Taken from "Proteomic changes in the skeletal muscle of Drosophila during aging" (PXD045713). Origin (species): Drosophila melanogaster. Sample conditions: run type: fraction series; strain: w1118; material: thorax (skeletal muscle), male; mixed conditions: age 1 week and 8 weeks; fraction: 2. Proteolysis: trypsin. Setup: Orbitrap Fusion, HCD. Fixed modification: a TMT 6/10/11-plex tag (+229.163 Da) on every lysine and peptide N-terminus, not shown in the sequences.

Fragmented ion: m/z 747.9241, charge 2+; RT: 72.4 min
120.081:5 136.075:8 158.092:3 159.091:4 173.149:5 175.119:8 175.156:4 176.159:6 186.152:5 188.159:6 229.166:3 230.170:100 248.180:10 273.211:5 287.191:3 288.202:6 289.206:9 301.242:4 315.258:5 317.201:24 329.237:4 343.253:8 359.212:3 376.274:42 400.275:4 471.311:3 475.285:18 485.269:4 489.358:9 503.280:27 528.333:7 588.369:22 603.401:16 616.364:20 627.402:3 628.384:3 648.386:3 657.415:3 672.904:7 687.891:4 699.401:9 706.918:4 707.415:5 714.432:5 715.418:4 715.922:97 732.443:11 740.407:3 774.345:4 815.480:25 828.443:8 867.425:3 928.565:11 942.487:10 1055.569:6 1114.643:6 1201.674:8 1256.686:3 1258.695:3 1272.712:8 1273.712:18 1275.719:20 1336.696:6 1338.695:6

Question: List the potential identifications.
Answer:
  SWIM(+15.99)ENLK - 99%

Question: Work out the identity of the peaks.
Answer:
376.274 → y1
489.358 → y2
603.401 → y3
732.443 → y4
317.201 → b1
503.280 → b2
616.364 → b3
714.432 → y4-H2O
715.418 → y4-NH3
815.480 → y5-CH4SO
928.565 → y6-CH4SO
1114.643 → y7-CH4SO
485.269 → b2-H2O
699.401 → b4-CH4SO
828.443 → b5-CH4SO
942.487 → b6-CH4SO
1055.569 → b7-CH4SO
289.206 → a1
475.285 → a2
588.369 → a3
715.922 → parent-CH4SO(2+)
159.091 → imm. W
230.170 → cleaved tag

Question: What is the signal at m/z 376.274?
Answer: Identity of m/z 376.274: y1 - the last residue (K), charge 1+.

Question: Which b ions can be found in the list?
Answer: b1, b2 and b3.

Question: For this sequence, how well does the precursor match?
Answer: Computed m/z 747.9232, giving +1.2 ppm error.